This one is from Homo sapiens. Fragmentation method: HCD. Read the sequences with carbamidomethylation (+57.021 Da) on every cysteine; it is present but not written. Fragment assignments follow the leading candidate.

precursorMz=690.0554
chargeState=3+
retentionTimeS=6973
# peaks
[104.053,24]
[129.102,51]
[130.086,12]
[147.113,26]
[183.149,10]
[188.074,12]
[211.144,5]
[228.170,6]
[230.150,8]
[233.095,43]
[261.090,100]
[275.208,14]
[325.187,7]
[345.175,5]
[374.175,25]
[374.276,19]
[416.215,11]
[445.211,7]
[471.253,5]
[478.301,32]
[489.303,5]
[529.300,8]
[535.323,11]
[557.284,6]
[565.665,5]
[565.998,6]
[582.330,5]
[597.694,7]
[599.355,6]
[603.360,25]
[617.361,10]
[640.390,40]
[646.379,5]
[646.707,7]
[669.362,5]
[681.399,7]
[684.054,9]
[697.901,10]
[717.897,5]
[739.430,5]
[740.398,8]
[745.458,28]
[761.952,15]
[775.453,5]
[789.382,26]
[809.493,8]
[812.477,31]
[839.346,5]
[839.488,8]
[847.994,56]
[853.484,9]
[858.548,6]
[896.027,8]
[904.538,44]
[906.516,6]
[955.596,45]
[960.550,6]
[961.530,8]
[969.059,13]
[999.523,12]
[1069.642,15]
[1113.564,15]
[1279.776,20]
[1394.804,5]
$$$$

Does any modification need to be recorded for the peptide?
No, there is none to report.

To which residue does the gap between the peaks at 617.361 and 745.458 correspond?
The peaks are 128.097 apart, matching lysine (K) with residue mass 128.095.

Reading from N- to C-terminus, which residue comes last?
K (lysine).

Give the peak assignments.
147.113 = y1 | 275.208 = y2 | 374.276 = y3 | 489.303 = y4 | 617.361 = y5 | 745.458 = y6 | 858.548 = y7 | 955.596 = y8 | 478.301 = y8++ | 1069.642 = y9 | 535.323 = y9++ | 1279.776 = y11 | 640.390 = y11++ | 1394.804 = y12 | 697.901 = y12++ | 761.952 = y13++ | 812.477 = y14++ | 847.994 = y15++ | 565.665 = y15+++ | 904.538 = y16++ | 603.360 = y16+++ | 969.059 = y17++ | 646.379 = y17+++ | 261.090 = b2 | 374.175 = b3 | 445.211 = b4 | 789.382 = b7 | 999.523 = b9 | 1113.564 = b10 | 557.284 = b10++ | 961.530 = b17++ | 129.102 = y1-H2O | 130.086 = y1-NH3 | 599.355 = y5-H2O | 839.488 = y15-NH3++ | 896.027 = y16-NH3++ | 960.550 = y17-NH3++ | 233.095 = a2 | 684.054 = p-H2O+++ | 183.149 = internal PL-CO | 211.144 = internal PL | 228.170 = internal VK | 230.150 = internal TK | 325.187 = internal PLN | 345.175 = internal TKD | 416.215 = internal ATKD | 471.253 = internal KQDV | 681.399 = internal PIKQDV | 104.053 = M immonium | 565.998 = y15+++ 13C

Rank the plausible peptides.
{"MEIATKDPLNPIKQDVKK": "near certain, 99%"}